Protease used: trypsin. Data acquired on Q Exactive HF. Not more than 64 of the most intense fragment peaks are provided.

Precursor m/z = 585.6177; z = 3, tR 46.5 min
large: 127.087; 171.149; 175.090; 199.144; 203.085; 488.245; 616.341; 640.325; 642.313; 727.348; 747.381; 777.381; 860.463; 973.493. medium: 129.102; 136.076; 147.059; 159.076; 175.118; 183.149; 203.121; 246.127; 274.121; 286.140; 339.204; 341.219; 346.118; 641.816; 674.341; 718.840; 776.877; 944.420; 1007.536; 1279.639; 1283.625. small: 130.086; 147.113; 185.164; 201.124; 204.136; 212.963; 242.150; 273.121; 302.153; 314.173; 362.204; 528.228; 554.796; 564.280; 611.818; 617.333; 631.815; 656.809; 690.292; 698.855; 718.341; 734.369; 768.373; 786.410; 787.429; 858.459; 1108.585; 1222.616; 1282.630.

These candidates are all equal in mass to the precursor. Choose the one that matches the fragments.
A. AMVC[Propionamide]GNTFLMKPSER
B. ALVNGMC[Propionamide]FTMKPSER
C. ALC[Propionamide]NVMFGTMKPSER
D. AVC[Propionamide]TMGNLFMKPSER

AMVC[Propionamide]GNTFLMKPSER, labeled A.

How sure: very high
Annotation:
175.090: a2
175.118: y1
203.085: b2
246.127: int. VC[Propionamide]-CO
273.121: int. GNT
274.121: int. VC[Propionamide]
302.153: b3
346.118: int. C[Propionamide]GN
362.204: int. TFL
488.245: y4
554.796: y9²⁺
611.818: y10²⁺
616.341: y5
631.815: y11-NH3²⁺
640.325: y11²⁺
718.341: y12-H2O²⁺
718.840: y12-NH3²⁺
727.348: y12²⁺
747.381: y6
768.373: y13-NH3²⁺
776.877: y13²⁺
777.381: y13²⁺ iso1
860.463: y7
1007.536: y8
1108.585: y9
1222.616: y10
1279.639: y11